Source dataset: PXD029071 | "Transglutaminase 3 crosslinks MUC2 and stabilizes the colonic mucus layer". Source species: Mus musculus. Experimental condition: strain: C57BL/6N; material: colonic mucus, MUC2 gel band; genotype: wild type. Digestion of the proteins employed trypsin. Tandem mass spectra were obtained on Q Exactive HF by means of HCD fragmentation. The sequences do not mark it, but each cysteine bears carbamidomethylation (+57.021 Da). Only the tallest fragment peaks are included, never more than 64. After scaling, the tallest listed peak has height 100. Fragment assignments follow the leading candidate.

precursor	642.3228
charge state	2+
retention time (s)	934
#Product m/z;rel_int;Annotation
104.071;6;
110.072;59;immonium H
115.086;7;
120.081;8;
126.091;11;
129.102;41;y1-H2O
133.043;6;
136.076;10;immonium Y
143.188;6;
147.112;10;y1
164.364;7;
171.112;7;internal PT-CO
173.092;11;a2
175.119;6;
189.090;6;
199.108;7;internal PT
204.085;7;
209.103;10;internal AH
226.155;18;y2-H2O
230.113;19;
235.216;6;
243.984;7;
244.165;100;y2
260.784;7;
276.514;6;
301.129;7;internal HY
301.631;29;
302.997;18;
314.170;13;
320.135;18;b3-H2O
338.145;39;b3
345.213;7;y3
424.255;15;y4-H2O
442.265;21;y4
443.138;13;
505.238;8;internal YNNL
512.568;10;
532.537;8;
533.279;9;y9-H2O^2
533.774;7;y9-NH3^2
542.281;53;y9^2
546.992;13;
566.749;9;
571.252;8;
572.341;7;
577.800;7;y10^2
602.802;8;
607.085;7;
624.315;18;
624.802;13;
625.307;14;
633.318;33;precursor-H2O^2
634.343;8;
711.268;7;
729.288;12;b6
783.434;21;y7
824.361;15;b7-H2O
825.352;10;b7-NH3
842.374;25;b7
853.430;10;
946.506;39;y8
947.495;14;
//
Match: EAHYNNLPTPK
Certainty: 99%
Other possibilities: none
Modifications: none
Elemental formula: C57H86N16O18
Calculated monoisotopic mass: 1282.6306 Da
Mass error: +0.3 ppm
Intensity explained: 65%
Cleavages seen: 9 of 10
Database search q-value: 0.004
Source protein: Keratin, type I cytoskeletal 19 (Krt19, P19001)
Residues: 391-401
Protein's organism: Mus musculus
Precursor neutral mass: 1282.631 Da
Specificity: one end was not made by the enzyme
Order not shown by the fragments: none